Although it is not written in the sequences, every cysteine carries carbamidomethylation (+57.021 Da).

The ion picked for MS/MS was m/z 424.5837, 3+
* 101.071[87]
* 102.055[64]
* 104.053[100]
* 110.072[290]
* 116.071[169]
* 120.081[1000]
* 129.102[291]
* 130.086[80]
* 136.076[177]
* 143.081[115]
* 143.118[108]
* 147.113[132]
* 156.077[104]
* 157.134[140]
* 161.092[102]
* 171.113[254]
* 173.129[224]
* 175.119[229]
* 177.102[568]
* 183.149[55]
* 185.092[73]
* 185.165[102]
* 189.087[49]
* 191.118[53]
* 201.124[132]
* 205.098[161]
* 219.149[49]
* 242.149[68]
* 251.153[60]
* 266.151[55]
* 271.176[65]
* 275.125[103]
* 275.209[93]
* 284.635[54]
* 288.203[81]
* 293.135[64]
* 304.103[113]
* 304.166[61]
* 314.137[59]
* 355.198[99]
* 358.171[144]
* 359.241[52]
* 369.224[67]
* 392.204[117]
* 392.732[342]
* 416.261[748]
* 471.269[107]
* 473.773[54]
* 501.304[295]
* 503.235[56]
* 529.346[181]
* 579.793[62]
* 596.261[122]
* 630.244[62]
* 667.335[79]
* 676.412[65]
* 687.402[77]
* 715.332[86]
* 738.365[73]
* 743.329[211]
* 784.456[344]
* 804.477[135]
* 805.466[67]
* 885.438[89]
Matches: {"GFVALPSVPEKK": "almost certain, 99%"}
Modifications: none
Precursor error: +0.6 ppm
Share of listed intensity explained: 39%
Backbone bonds with an ion: 7 of 11
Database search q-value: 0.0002
Assigned peaks:
ion	m/z
Imm-E	102.06
Imm-F	120.08
y1-H2O	129.10
y1-NH3	130.09
y1	147.11
a2	177.10
b2	205.10
y4-H2O²⁺	242.15
y4²⁺	251.15
y2	275.21
b3	304.17
int PEK	355.20
y7²⁺	392.73
y4	501.30
y6	687.40
y7	784.46

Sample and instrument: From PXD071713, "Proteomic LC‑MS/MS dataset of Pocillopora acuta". The sample was sourced from Pocillopora acuta. Recorded for this sample: material: whole larvae (pool of 10); time: planula larva. Proteins were cut into peptides with trypsin. Acquired on Q Exactive HF with HCD.